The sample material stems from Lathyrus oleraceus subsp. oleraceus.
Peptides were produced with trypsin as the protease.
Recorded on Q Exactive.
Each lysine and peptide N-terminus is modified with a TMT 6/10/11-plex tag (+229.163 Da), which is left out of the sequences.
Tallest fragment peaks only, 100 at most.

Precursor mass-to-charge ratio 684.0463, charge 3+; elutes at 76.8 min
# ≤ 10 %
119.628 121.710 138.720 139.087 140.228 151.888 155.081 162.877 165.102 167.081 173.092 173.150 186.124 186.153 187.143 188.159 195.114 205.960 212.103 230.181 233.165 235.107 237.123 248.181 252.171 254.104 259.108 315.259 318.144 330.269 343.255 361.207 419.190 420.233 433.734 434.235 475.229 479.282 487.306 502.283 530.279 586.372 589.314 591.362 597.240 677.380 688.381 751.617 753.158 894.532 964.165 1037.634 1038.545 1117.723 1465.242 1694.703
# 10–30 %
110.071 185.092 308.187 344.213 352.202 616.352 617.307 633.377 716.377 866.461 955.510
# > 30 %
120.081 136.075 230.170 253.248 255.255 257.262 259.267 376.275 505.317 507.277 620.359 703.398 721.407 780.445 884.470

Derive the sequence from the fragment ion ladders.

The precursor ion at m/z 684.0463 carries charge 3+, so its neutral mass is 2049.117 Da.

Stepping through the y ions from the C-terminus, beginning from water plus a proton (19.018):
y1 376.275: +357.257 = K(+229.16)
y2 505.317: +129.042 = E
y3 633.377: +128.060 = Q
y4 780.445: +147.068 = F
Last y ion to whole peptide (MH+): 1269.68 = an open gap

The b series goes from the N-terminus, and its starting value is a proton (1.007):
b1 344.213: +343.206 = N with the terminal +229.16
b2 507.277: +163.064 = Y
b3 620.359: +113.082 = L/I
b4 721.407: +101.048 = T
b5 884.470: +163.063 = Y
b6 955.510: +71.040 = A

From b 955.510, y 780.445 and the neutral mass: 315.18 = an open gap

The steps fix NYLTYA[315.18 Da]FQEK, where a mass stands for residues that they leave open. I and L are not distinguished.

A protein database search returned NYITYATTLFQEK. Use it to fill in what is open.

Gap 315.18 -> TTL (315.179)
The whole peptide comes to 2049.119 Da, against 2049.117 measured.

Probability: 99%
What each peak is: 120.081 [imm. F]; 136.075 [imm. Y]; 155.081 [int AT-H2O]; 173.092 [int AT]; 230.170 [cleaved tag]; 235.107 [int YA]; 308.187 [y3-H2O++]; 344.213 [b1]; 376.275 [y1]; 479.282 [a2]; 487.306 [y2-H2O]; 505.317 [y2]; 507.277 [b2]; 616.352 [y3-NH3]; 620.359 [b3]; 633.377 [y3]; 703.398 [b4-H2O]; 721.407 [b4]; 780.445 [y4]; 866.461 [b5-H2O]; 884.470 [b5]; 955.510 [b6]; 1038.545 [b7-H2O]